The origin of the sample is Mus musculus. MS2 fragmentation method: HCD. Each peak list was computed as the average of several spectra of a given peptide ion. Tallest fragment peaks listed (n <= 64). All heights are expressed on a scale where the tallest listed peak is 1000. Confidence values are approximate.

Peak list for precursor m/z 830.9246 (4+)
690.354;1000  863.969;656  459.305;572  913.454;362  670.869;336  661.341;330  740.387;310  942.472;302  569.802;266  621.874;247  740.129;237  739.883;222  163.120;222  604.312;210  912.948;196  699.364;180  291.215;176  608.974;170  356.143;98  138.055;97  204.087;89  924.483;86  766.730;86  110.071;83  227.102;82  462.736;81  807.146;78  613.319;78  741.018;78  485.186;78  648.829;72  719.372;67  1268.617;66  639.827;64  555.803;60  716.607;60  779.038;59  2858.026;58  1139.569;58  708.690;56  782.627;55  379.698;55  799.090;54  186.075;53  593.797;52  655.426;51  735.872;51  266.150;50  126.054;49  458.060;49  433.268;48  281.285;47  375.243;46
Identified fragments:
* 291.215 = y1
* 459.305 = y3
* 655.426 = y5
* 670.869 = y11^2
* 912.948 = y15^2
* 608.974 = y15^3
* 661.341 = b5
* 379.698 = b6^2
* 942.472 = b8
* 569.802 = b10^2
* 613.319 = b11^2
* 648.829 = b12^2
* 699.364 = b13^2
* 621.874 = y11-98^2
* 863.969 = y15-98^2
* 740.387 = b6-18
* 924.483 = b8-18
* 462.736 = b8-18^2
* 604.312 = b11-18^2
* 639.827 = b12-18^2
* 690.354 = b13-18^2
* 739.883 = b14-18^2
* 227.102 = internal PE
* 266.150 = internal APP
* 356.143 = internal PEE
* 485.186 = internal PEEE
* 913.454 = y15^2 M+1
Candidate: (itraq4)-RSDSAPPSPVSATVPEEEPPAPRS(ph)PVPAK(itraq4) [very likely]
Formula: C136[13C]6H231N38[15N]2O49P
Theoretical neutral mass: 3319.6693 Da
Explained intensity: 76%